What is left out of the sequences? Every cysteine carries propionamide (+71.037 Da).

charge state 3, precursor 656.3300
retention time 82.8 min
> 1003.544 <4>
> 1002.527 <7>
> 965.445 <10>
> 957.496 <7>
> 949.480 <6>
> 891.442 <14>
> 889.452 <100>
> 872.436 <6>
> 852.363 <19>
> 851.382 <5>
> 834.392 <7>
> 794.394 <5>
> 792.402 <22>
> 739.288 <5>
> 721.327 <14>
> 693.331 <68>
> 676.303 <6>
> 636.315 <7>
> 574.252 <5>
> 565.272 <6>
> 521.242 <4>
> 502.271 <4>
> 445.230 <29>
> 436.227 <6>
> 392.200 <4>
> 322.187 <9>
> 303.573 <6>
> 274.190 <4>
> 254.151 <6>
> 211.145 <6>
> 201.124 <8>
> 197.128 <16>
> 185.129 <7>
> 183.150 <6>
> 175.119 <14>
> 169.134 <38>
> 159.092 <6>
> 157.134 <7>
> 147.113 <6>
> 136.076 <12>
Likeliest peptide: LAMQ(deam)EFMILPVGAENFR (0.95)
Modified residues: deamidation on Q4
Bond coverage: 13 of 16
Observed mass: 1965.968 Da
Identified fragments: 889.452 y8, 693.331 y6, 169.134 internal-PV-CO, 445.230 y8^2, 792.402 y7, 852.363 b7, 197.128 internal-PV, 175.119 y1, 721.327 b6, 965.445 b8, 322.187 y2, 185.129 b2, 636.315 y5, 1002.527 y9, 157.134 a2, 565.272 y4, 436.227 y3, 676.303 y6-NH3, 254.151 internal-PVG, 183.150 internal-LP-CO, 211.145 internal-LP, 574.252 b5, 392.200 internal-FMI, 521.242 internal-EFMI

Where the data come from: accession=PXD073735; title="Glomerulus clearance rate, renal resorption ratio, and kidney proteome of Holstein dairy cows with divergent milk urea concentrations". Source organism: Bos taurus. Sample conditions: strain: German Holstein; material: kidney cortex and medulla; medium: total mixed ration, 15% crude protein. The proteins underwent trypsin digestion. The experiment used Q Exactive HF as its mass spectrometer.